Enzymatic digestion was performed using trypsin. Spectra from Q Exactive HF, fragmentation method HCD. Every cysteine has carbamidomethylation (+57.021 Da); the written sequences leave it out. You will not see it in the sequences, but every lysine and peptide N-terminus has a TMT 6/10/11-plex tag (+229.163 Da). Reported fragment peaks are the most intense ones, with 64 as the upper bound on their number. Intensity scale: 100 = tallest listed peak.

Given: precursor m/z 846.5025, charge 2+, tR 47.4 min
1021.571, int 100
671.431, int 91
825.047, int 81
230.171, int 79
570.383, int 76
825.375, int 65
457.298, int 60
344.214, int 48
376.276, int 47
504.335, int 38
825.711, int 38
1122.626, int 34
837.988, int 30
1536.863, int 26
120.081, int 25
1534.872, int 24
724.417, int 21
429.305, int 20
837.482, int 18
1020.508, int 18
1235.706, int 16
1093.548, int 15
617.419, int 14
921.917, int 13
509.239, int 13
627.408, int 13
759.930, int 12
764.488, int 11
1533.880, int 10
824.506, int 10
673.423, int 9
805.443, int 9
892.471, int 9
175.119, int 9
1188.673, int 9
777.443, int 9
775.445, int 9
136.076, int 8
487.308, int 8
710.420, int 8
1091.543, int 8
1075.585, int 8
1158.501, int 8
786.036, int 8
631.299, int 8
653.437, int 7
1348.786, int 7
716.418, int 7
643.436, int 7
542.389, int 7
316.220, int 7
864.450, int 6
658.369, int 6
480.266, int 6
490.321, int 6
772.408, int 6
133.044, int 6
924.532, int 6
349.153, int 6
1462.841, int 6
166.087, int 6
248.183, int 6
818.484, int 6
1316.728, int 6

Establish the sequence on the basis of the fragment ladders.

The 2+ precursor at m/z 846.5025 corresponds to a neutral mass of 1690.990 Da.

y ladder from the C-terminus, baseline water + proton = 19.018:
y1 376.276: +357.258 = K(+229.16)
y2 504.335: +128.059 = Q
y3 617.419: +113.084 = L/I
y4 764.488: +147.069 = F
y6 1021.571: +257.083 = maybe C(+57.02) + P, or E + Q; order not shown
y7 1122.626: +101.055 = T
y8 1235.706: +113.080 = L/I
y9 1348.786: +113.080 = L/I
Gap from the last y ion to MH+: 343.21 = N with the terminal +229.16

The b series is read from the N-terminus and starts from a proton (1.007):
b1 344.214: +343.207 = N with the terminal +229.16
b2 457.298: +113.084 = L/I
b3 570.383: +113.085 = L/I
b4 671.431: +101.048 = T
b ion 1075.585: +404.154 = a gap (residues unknown)
b ion 1188.673: +113.088 = L/I
b ion 1316.728: +128.055 = Q
Remaining mass between the last b ion and MH+ - H2O: 357.26 = K(+229.16)

These steps get as far as NLLT<257.083>FLQK, leaving the gaps open. Mass does not tell L from I, so L stands for either.

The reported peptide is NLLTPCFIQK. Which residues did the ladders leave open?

PC(cam) accounts for the 257.083 gap (calc. 257.083).
The whole peptide comes to 1690.985 Da, against 1690.990 measured.

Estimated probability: 0.99
Fragment annotation: 120.08 imm F; 133.04 imm C(cam); 230.17 whole tag; 316.22 a1; 344.21 b1; 376.28 y1; 429.31 a2; 457.30 b2; 487.31 y2-NH3; 504.34 y2; 542.39 a3; 570.38 b3; 617.42 y3; 643.44 a4; 671.43 b4; 764.49 y4; 837.99 prec-NH3^2; 1021.57 y6; 1075.59 b7; 1122.63 y7; 1188.67 b8; 1235.71 y8; 1316.73 b9; 1348.79 y9